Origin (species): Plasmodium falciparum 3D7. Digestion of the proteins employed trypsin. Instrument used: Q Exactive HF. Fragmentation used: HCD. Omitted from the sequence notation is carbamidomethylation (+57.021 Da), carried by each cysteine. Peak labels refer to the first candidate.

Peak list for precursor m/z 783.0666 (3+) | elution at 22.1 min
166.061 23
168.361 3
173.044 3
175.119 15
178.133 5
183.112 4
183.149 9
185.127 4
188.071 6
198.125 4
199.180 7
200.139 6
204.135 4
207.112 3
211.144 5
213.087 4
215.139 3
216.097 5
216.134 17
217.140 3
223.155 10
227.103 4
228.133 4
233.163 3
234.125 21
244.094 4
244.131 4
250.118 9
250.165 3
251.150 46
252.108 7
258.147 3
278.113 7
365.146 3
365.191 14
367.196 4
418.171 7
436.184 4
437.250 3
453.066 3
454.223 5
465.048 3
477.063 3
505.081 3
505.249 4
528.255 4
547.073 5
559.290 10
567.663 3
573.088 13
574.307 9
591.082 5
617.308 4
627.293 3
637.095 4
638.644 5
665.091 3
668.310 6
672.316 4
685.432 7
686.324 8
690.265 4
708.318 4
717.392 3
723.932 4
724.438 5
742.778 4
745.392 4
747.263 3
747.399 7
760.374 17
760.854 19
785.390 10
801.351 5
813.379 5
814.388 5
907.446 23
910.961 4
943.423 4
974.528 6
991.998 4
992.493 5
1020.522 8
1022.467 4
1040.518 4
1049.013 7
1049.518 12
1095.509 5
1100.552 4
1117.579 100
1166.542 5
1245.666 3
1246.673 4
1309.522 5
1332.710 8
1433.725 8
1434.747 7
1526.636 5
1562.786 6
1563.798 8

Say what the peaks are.
mz,ion
175.119,y1
183.149,int PL-CO
198.125,int SK-H2O
211.144,int PL
216.134,int SK
217.140,int SK iso1
223.155,a2
250.118,int NY-CO
251.150,b2
252.108,int HN
278.113,int NY
365.146,int NYS
365.191,b3
436.184,int NYSA
437.250,y3
454.223,y7^2+
528.255,b4
559.290,y9^2+
574.307,y4
668.310,b6-H2O
686.324,b6
760.374,y6
785.390,b7
907.446,y7
991.998,y17^2+
992.493,y17^2+ iso1
1020.522,y8
1040.518,y18-NH3^2+
1049.013,y18^2+
1049.518,y18^2+ iso1
1100.552,y9-NH3
1117.579,y9
1245.666,y10
1246.673,y10 iso1
1332.710,y11
1562.786,y13
1563.798,y13 iso1

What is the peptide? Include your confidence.
IHNYSAVETSKPLFGEHYVR (99%)